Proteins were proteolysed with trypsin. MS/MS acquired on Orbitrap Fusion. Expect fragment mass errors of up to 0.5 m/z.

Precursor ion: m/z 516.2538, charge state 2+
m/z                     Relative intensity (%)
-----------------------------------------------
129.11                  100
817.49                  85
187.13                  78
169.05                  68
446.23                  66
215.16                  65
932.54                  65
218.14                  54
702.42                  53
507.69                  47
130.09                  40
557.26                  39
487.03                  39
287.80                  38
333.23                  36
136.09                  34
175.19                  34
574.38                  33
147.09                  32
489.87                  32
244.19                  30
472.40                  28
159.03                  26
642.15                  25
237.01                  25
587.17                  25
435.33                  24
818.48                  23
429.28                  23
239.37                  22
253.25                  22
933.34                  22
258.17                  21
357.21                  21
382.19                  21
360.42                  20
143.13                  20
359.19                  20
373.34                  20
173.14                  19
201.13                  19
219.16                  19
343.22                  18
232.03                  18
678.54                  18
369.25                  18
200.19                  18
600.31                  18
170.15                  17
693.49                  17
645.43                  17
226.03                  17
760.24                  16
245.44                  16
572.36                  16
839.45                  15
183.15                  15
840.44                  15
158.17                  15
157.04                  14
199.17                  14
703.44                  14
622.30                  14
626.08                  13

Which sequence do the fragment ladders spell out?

Neutral precursor mass: 1030.493 Da, from m/z 516.2538 at charge 2+.

y ions in order from the C-terminus, measured from water plus a proton (19.018):
y1 147.09: +128.07 = K/Q
y2 218.14: +71.05 = A
y3 333.23: +115.09 = D
y4 446.23: +113.00 = L/I
y5 574.38: +128.15 = K/Q
y6 645.43: +71.05 = A
y7 702.42: +56.99 = G
y8 817.49: +115.07 = D
y9 932.54: +115.05 = D
The gap from the last y ion to the whole peptide (MH+) is 98.96, which corresponds to V

Peptide match VDDGAQLDAK; calc. mass 1030.493 Da. Caveat: nothing in these steps tells L from I or K from Q.

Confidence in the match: almost certain, 99%
Annotated peaks:
* 147.09 = y1
* 218.14 = y2
* 333.23 = y3
* 446.23 = y4
* 574.38 = y5
* 287.80 = y5^2+
* 645.43 = y6
* 702.42 = y7
* 817.49 = y8
* 932.54 = y9
* 215.16 = b2
* 129.11 = y1-H2O
* 200.19 = y2-H2O
* 201.13 = y2-NH3
* 429.28 = y4-NH3
* 369.25 = b4-H2O
* 187.13 = a2
* 359.19 = a4
* 703.44 = y7 13C
* 818.48 = y8 13C